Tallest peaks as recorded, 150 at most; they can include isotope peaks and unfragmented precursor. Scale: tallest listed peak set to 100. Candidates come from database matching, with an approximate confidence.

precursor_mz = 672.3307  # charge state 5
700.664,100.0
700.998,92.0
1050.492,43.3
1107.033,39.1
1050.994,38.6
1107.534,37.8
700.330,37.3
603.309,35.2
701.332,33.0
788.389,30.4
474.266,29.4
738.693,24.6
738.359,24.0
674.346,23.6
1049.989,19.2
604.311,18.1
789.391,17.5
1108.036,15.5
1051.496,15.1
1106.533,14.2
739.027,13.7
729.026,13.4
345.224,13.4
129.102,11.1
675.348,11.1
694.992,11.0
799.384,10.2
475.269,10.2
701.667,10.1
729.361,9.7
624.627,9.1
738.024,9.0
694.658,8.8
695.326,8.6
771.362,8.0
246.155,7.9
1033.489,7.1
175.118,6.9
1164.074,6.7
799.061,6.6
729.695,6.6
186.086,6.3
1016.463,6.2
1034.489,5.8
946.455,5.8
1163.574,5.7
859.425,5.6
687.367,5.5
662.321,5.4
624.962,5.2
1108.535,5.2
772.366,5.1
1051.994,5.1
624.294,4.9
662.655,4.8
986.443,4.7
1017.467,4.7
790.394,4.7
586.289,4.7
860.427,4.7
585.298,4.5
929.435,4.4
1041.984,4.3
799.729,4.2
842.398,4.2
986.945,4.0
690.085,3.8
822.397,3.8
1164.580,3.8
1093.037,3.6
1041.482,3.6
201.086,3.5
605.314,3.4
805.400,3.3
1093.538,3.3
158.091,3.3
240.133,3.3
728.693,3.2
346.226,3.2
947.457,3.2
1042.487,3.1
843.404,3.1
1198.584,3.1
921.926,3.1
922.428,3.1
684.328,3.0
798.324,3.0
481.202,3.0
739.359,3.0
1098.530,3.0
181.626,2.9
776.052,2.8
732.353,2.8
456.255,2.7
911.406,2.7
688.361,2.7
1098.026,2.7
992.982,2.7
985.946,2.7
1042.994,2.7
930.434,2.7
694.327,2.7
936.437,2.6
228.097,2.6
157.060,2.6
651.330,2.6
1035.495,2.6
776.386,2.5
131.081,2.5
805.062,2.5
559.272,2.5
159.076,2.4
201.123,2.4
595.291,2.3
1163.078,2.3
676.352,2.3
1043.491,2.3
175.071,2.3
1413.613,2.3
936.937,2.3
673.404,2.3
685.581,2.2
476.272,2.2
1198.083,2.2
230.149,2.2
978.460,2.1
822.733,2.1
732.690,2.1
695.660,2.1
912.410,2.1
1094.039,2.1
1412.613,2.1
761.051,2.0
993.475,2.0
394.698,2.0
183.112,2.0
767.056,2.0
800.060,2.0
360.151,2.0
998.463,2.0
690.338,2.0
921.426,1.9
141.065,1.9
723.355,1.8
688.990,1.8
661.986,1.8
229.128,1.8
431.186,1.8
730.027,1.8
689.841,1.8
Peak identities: y1 (175.118), y2 (246.155), y3 (345.224), y4 (474.266), y5 (603.309), y6 (674.346), y7 (788.389), y7^2 (394.698), y8 (859.425), y9 (946.455), y10 (1033.489), b5 (559.272), b6 (687.367), b12^2 (651.330), b17^3 (624.294), b18^3 (661.986), b19^2 (1049.989), b19^3 (700.330), b20^2 (1106.533), b20^3 (738.024), b21^2 (1163.078), y1-NH3 (158.091), y2-NH3 (229.128), y4-H2O (456.255), y5-H2O (585.298), y7-NH3 (771.362), y8-NH3 (842.398), y9-NH3 (929.435), y10-NH3 (1016.463), b2-H2O (240.133), b19-NH3^2 (1041.482), b20-NH3^2 (1098.026), b22-NH3^2 (1198.083), a2 (230.149), int. SA-CO (131.081), int. SA-H2O (141.065), int. SS-H2O (157.060), int. SA (159.076), int. SS (175.071), int. LS-H2O (183.112), int. AN (186.086), int. EA (201.086), int. LS (201.123), int. SSAN (360.151), int. HDLD (481.202), y3 isotope (346.226), y4 isotope (475.269), y4 2nd isotope (476.272), y5 isotope (604.311), y5 2nd isotope (605.314), b17^3 isotope (624.627), b17^3 2nd isotope (624.962), y6 isotope (675.348), y6 2nd isotope (676.352), y7-NH3 isotope (772.366), y7 isotope (789.391), y7 2nd isotope (790.394), y8-NH3 isotope (843.404), y8 isotope (860.427), y9-NH3 isotope (930.434), y9 isotope (947.457), y10-NH3 isotope (1017.467), y10 isotope (1034.489), y10 2nd isotope (1035.495), b19-NH3^2 isotope (1041.984), b19-NH3^2 2nd isotope (1042.487), b19-NH3^2 3rd isotope (1042.994), b19^2 isotope (1050.492), b19^2 2nd isotope (1050.994), b19^2 3rd isotope (1051.496), b20-NH3^2 isotope (1098.530), b21^2 isotope (1163.574), b21^2 2nd isotope (1164.074), b21^2 3rd isotope (1164.580), b22-NH3^2 isotope (1198.584)
Sequence: KEAETKPSSETLSTEHDLDLISSANAEEVAR
Posterior probability: 99%
Modifications: none
Theoretical neutral mass: 3356.6220 Da
Mass error: -1.4 ppm
Intensity explained: 48%
Bond coverage: 17 of 30
Observed mass: 3356.617 Da

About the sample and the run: The sample under study is from Arabidopsis thaliana. Recorded for this sample: genotype: DCS3 overexpression (HA tag); treatment: immunoprecipitation bait DCS3 (HA tag). Peptides were produced with trypsin as the protease. MS2 spectra: HCD, acquired on Orbitrap Fusion.